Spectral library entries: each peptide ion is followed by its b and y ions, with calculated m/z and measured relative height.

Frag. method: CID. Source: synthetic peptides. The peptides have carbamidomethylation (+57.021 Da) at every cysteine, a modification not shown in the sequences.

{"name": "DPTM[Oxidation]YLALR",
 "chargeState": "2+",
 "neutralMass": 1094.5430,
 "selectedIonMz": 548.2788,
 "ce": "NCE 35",
 "MZ": [175.119, 213.087, 288.203, 314.135, 318.197, 359.240, 391.715, 442.239, 461.170, 472.324, 490.765, 624.233, 635.388, 737.317, 782.423, 808.355, 883.471, 921.439, 980.523],
 "y": [13, 5, 22, 15, 1, 68, 4, 76, 22, 40, 51, 19, 100, 43, 45, 20, 25, 22, 1],
 "label": ["y1+", "b2+", "y2+", "b3+", "y5++", "y3+", "y6++", "y7++", "b4+", "y4+", "y8++", "b5+", "y5+", "b6+", "y6+", "b7+", "y7+", "b8+", "y8+"]}

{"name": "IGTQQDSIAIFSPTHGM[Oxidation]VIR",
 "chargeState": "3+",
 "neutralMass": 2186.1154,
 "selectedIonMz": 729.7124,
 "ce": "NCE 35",
 "MZ": [272.160, 288.203, 296.168, 364.697, 387.271, 400.219, 415.221, 463.747, 507.263, 528.278, 534.307, 580.798, 591.328, 637.340, 643.305, 672.858, 728.387, 729.400, 730.337, 772.916, 798.904, 827.415, 829.435, 843.421, 914.458, 926.488, 950.467, 1007.009, 1013.520, 1027.542, 1160.588, 1174.610, 1261.642, 1273.672, 1344.709, 1457.793, 1459.743, 1544.825, 1899.927],
 "y": [6, 2, 1, 14, 4, 8, 5, 52, 34, 10, 2, 45, 28, 51, 13, 100, 1, 1, 1, 91, 20, 2, 6, 6, 16, 74, 33, 6, 34, 15, 23, 3, 2, 5, 4, 1, 1, 1, 1],
 "label": ["b3+", "y2+", "y5++", "y6++", "y3+", "b4+", "y7++", "y8++", "y9++", "b5+", "y4+", "y10++", "y5+", "y11++", "b6+", "y12++", "y6+", "y13++", "b7+", "y14++", "b15++", "b16++", "y7+", "b8+", "b9+", "y8+", "b18++", "b19++", "y9+", "b10+", "y10+", "b11+", "b12+", "y11+", "y12+", "y13+", "b14+", "y14+", "b18+"]}

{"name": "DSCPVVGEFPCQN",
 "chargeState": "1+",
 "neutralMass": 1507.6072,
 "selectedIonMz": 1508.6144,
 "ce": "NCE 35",
 "MZ": [421.150, 460.150, 518.203, 559.218, 658.286, 665.271, 715.308, 794.314, 844.351, 851.335, 950.404, 991.419, 1049.472, 1088.472, 1146.525, 1248.502, 1306.555, 1376.561, 1393.588],
 "y": [1, 1, 100, 1, 4, 70, 1, 5, 5, 65, 41, 65, 2, 3, 42, 8, 8, 21, 2],
 "label": ["y3+", "b4+", "y4+", "b5+", "b6+", "y5+", "b7+", "y6+", "b8+", "y7+", "y8+", "b9+", "y9+", "b10+", "y10+", "b11+", "y11+", "b12+", "y12+"]}

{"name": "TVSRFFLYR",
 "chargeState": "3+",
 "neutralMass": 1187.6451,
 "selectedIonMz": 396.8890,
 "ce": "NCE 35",
 "MZ": [169.595, 175.119, 201.123, 222.632, 226.137, 288.155, 296.166, 299.671, 338.182, 369.700, 373.205, 426.242, 444.257, 451.256, 451.266, 494.772, 507.774, 544.306, 591.325, 598.335, 738.393, 745.403, 851.477],
 "y": [1, 1, 13, 1, 1, 1, 1, 1, 2, 2, 1, 1, 1, 4, 4, 100, 1, 4, 1, 1, 1, 1, 1],
 "label": ["y2++", "y1+", "b2+", "b4++", "y3++", "b3+", "b5++", "y4++", "y2+", "b6++", "y5++", "b7++", "b4+", "y6++", "y3+", "y7++", "b8++", "y8++", "b5+", "y4+", "b6+", "y5+", "b7+"]}

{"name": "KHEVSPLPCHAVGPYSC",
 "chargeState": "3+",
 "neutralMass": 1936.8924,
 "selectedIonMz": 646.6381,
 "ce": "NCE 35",
 "MZ": [198.106, 266.081, 266.161, 291.156, 395.204, 396.224, 429.144, 444.751, 445.695, 494.272, 524.766, 526.197, 574.237, 581.304, 583.218, 593.295, 628.814, 630.779, 678.348, 678.357, 679.305, 682.286, 706.859, 722.821, 753.324, 755.385, 772.355, 791.441, 836.877, 836.917, 880.433, 888.494, 890.383, 905.406, 1048.524, 1050.413, 1147.466, 1185.583, 1256.620, 1260.550, 1355.689, 1357.603],
 "y": [1, 13, 13, 1, 1, 10, 1, 1, 1, 2, 1, 5, 25, 5, 19, 3, 5, 1, 46, 46, 14, 2, 16, 3, 1, 4, 1, 13, 100, 100, 75, 1, 1, 2, 1, 1, 6, 1, 1, 1, 1, 1],
 "label": ["b3++", "y2+", "b2+", "b5++", "b3+", "b7++", "y3+", "b8++", "y8++", "b4+", "b9++", "y4+", "y10++", "b5+", "y5+", "b10++", "b11++", "y11++", "b12++", "b6+", "y12++", "y6+", "b13++", "y13++", "y7+", "b14++", "y14++", "b7+", "y15++", "b15++", "b16++", "b8+", "y8+", "y16++", "b9+", "y9+", "y10+", "b10+", "b11+", "y11+", "b12+", "y12+"]}

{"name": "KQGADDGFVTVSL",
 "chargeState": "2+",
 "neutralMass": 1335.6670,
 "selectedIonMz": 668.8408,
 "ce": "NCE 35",
 "MZ": [219.134, 257.161, 314.182, 318.202, 385.219, 410.185, 419.250, 459.719, 500.246, 510.243, 518.318, 559.777, 603.293, 615.273, 672.295, 722.408, 819.363, 837.435, 918.432, 952.462, 1019.479, 1023.499, 1080.521, 1118.548, 1205.580, 1208.579],
 "y": [36, 1, 1, 9, 4, 1, 20, 2, 7, 14, 13, 59, 82, 7, 1, 2, 22, 3, 65, 2, 35, 1, 3, 100, 1, 1],
 "label": ["y2+", "b2+", "b3+", "y3+", "b4+", "b8++", "y4+", "b9++", "b5+", "b10++", "y5+", "b11++", "b12++", "b6+", "b7+", "y7+", "b8+", "y8+", "b9+", "y9+", "b10+", "y10+", "y11+", "b11+", "b12+", "y12+"]}

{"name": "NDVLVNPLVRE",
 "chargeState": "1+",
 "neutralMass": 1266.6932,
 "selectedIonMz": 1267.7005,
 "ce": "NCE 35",
 "MZ": [403.230, 442.230, 516.314, 541.298, 613.367, 655.341, 727.410, 752.394, 826.478, 865.478, 939.562, 964.546, 1038.631, 1120.647, 1153.658],
 "y": [1, 1, 1, 1, 5, 1, 2, 1, 1, 1, 2, 1, 100, 9, 1],
 "label": ["y3+", "b4+", "y4+", "b5+", "y5+", "b6+", "y6+", "b7+", "y7+", "b8+", "y8+", "b9+", "y9+", "b10+", "y10+"]}